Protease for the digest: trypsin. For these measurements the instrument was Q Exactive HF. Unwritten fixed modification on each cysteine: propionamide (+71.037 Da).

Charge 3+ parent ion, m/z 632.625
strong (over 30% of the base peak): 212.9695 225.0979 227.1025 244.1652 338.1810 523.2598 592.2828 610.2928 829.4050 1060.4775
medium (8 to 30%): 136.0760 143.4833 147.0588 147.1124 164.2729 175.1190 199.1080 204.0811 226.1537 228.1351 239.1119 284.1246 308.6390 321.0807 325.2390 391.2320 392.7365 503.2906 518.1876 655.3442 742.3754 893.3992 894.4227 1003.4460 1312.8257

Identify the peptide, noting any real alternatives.
SHLGQSPEGCSSYTFPK - very high

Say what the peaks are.
* 136.0760 = imm Y
* 147.1124 = y1
* 199.1080 = PE-28 internal
* 225.0979 = b2
* 226.1537 = y2-18
* 227.1025 = PE internal
* 244.1652 = y2
* 284.1246 = PEG internal
* 338.1810 = b3
* 391.2320 = y3
* 523.2598 = b5
* 592.2828 = b6-18
* 610.2928 = b6
* 655.3442 = y5
* 742.3754 = y6
* 829.4050 = y7
* 893.3992 = b9
* 1003.4460 = y8
* 1060.4775 = y9

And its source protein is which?
Enoyl-CoA delta isomerase 2 (ECI2, A0AAA9TZC7), residues 272 to 288.

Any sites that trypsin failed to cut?
No missed cleavages.

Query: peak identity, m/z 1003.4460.
For m/z 1003.4460, the assignment is y8: the last 8 residues (CSSYTFPK), charge 1+.